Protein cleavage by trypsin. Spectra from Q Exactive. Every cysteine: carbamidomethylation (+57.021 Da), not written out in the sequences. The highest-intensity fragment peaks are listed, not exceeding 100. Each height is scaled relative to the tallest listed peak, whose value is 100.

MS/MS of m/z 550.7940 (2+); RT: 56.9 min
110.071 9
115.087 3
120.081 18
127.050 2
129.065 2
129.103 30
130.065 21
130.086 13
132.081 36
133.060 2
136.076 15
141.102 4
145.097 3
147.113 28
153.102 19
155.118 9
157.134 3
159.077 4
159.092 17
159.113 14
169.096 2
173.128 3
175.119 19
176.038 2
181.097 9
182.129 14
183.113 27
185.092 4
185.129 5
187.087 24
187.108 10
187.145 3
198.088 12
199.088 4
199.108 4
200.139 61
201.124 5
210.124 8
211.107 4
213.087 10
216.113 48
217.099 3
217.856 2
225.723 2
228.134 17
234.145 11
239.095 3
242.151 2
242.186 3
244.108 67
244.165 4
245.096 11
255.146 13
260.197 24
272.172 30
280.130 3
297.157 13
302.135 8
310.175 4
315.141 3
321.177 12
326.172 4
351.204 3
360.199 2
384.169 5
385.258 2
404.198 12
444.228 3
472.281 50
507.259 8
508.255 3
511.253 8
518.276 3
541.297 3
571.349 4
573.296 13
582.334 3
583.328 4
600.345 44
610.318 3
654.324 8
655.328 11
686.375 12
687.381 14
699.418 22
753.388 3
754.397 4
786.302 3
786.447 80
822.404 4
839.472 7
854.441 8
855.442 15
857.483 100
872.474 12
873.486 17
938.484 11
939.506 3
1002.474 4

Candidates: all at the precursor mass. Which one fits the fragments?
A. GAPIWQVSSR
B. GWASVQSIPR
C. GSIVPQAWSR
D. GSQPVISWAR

B, sequence GWASVQSIPR.

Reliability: very high, 99%
Fragment matches: y1 at 175.119 | y2 at 272.172 | y3 at 385.258 | y4 at 472.281 | y5 at 600.345 | y6 at 699.418 | y7 at 786.447 | y8 at 857.483 | b2 at 244.108 | b3 at 315.141 | y2-NH3 at 255.146 | y5-H2O at 582.334 | y8-H2O at 839.472 | b4-H2O at 384.169 | a2 at 216.113 | int. AS at 159.077 | int. SV-CO at 159.113 | int. SV-H2O at 169.096 | int. SI-CO at 173.128 | int. SI-H2O at 183.113 | int. SV at 187.108 | int. VQ-CO at 200.139 | int. SI at 201.124 | int. VQ at 228.134 | W immonium at 159.092